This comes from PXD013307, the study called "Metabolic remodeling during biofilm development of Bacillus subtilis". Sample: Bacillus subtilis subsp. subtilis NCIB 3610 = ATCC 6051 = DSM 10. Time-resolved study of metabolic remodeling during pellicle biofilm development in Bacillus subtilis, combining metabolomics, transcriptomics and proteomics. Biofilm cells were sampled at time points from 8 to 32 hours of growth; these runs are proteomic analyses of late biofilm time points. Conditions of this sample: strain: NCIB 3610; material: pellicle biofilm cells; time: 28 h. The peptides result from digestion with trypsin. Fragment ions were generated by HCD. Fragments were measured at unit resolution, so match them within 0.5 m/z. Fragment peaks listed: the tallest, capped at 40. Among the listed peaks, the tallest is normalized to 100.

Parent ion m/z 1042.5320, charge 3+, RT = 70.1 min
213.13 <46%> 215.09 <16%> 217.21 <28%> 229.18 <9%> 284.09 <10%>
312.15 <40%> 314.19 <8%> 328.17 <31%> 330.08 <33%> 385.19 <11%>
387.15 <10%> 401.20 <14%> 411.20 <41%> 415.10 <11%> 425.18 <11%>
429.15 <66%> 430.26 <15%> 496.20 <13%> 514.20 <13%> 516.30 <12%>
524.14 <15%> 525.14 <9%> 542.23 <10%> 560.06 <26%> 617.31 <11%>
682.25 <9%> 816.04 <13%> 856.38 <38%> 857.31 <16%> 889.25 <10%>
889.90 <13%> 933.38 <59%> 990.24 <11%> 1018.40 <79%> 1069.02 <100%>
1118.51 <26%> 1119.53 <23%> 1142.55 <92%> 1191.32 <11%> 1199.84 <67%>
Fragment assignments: 856.38 = y7+; 1118.51 = y9+ +FD; 617.31 = y10++ +D; 816.04 = y14++; 889.90 = y15++ +F; 1018.40 = y18++ +GLS; 1142.55 = y20++ +FT; 1199.84 = y21++ +D; 213.13 = b2+ +VI; 328.17 = b3+ +D; 429.15 = b4+ +T; 215.09 = b4++; 542.23 = b5+ +L; 314.19 = y2-NH3+; 411.20 = b4-H2O+; 401.20 = a4+; 933.38 = y16++ or y25+++; 1069.02 = y19++ or b20-H2O++; 430.26 = b4+ isotope; 857.31 = y7+ isotope
Best candidate: VIDTLGEDFTGLSFANLVDFDALFGHRR - 0.99
PTMs: none; Bonds covered: 12 of 27; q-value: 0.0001; Protein: Phosphopentomutase (drm, P46353); Protein positions: 268-295; Observed mass: 3124.574 Da